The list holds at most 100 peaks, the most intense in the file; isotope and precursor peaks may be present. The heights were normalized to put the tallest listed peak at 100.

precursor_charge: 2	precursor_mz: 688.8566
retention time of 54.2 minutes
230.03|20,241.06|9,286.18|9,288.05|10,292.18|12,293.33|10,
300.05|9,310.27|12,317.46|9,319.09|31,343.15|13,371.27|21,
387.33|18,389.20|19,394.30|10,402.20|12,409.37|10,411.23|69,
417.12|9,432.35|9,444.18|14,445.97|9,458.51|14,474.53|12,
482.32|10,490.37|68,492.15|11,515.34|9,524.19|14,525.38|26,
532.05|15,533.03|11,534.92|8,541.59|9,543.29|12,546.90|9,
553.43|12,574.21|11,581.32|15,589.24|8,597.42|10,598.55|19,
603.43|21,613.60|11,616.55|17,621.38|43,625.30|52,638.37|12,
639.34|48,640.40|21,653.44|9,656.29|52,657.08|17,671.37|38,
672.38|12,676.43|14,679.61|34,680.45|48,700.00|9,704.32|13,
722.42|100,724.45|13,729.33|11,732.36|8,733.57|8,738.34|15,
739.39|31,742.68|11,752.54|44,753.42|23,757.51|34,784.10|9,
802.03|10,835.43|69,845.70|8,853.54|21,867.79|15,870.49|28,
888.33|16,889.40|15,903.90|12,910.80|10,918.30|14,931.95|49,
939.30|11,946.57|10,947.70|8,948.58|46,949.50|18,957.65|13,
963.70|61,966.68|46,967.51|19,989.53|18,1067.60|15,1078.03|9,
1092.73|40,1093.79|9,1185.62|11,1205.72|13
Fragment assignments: y4 = 524.19, y5 +T = 625.30, y6 +L = 738.34, b6 = 639.34, b7 +L = 752.54, b8 +T = 853.54, b6-H2O = 621.38, b8-H2O = 835.43, b3-H2O or y2-H2O = 292.18, y2 or b3 = 310.27, y3 or b4 = 411.23, y8 or b9 = 966.68, y9 or b10 = 1067.60, p-H2O++ = 679.61, b6 M+1 = 640.40, b7 M+1 = 753.42
Putative peptide: TAHTDLLTITQY
Conf.: very high
Theoretical neutral mass: 1375.6983 Da; Precursor mass error: +0.2 ppm; Explained intensity: 26%; Bonds covered: 3 of 11; Observed mass: 1375.699 Da; Order taken from the database: T1-L6, I9-Y12

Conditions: The sample derives from Cutibacterium granulosum DSM 20700. Digestion was done with trypsin. Peptides were fragmented with CID and the spectra were recorded on Orbitrap Fusion Lumos. Fragment tolerance: 0.5 m/z.